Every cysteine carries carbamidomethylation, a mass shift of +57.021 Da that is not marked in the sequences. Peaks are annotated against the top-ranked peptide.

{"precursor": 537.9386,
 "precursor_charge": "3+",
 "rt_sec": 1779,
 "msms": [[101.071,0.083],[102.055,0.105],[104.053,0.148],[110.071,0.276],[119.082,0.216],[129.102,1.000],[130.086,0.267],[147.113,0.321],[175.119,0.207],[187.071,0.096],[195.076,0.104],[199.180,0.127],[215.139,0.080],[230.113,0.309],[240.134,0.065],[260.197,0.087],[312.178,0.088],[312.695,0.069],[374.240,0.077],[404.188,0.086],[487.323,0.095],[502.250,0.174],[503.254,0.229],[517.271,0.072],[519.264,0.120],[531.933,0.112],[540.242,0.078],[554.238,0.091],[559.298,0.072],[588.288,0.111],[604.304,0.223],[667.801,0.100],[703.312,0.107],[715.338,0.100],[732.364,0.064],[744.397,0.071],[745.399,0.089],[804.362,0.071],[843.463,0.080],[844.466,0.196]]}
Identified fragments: 129.102 is y1-H2O; 147.113 is y1; 110.071 is immonium H; 130.086 is y1-NH3; 531.933 is precursor-H2O^3; 102.055 is a1; 667.801 is b12-H2O^2; 187.071 is b2; 487.323 is y4; 554.238 is b10-H2O^2; 260.197 is y2; 374.240 is y3; 312.695 is y5^2
Candidates:
#1 EGVKTENN(deam)DHINLK [50%]
#2 EGVKTEN(deam)NDHINLK [35%]
The peaks do not settle the modification site.

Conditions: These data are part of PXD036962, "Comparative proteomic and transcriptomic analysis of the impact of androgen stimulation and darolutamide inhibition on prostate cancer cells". Sample origin: Homo sapiens. The protein sample was treated with trypsin for digestion. Instrument: Q Exactive Plus, HCD.